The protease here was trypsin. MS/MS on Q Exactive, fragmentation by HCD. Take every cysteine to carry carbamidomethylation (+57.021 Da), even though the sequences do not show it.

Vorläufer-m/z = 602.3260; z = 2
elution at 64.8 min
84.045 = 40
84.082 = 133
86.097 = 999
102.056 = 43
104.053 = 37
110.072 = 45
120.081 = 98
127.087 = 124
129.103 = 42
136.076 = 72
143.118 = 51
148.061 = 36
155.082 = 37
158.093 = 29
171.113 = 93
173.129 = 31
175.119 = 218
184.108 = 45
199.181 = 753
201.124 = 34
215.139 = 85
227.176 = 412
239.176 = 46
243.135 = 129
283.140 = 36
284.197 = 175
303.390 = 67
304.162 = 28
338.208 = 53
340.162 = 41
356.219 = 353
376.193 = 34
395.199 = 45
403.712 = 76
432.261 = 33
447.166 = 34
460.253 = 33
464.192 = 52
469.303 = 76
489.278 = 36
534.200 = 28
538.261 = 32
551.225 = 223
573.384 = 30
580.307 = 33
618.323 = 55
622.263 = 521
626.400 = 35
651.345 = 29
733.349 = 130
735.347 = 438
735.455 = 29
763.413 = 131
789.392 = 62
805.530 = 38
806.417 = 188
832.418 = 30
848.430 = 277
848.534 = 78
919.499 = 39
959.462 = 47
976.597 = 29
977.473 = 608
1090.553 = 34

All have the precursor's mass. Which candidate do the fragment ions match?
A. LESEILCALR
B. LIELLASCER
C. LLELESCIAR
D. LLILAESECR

It is B, LIELLASCER. Matched b and y ions: 3 for A, 12 for B, 8 for C and 6 for D.

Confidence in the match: secure
Ions assigned: 175.119 y1, 304.162 y2, 464.192 y3, 551.225 y4, 622.263 y5, 735.347 y6, 848.430 y7, 977.473 y8, 1090.553 y9, 227.176 b2, 356.219 b3, 469.303 b4, 158.093 y1-NH3, 447.166 y3-NH3, 534.200 y4-NH3, 959.462 y8-H2O, 338.208 b3-H2O, 199.181 a2, 215.139 int(IE-CO), 243.135 int(IE), 84.045 imm. E-H2O, 86.097 imm. L/I, 102.056 imm. E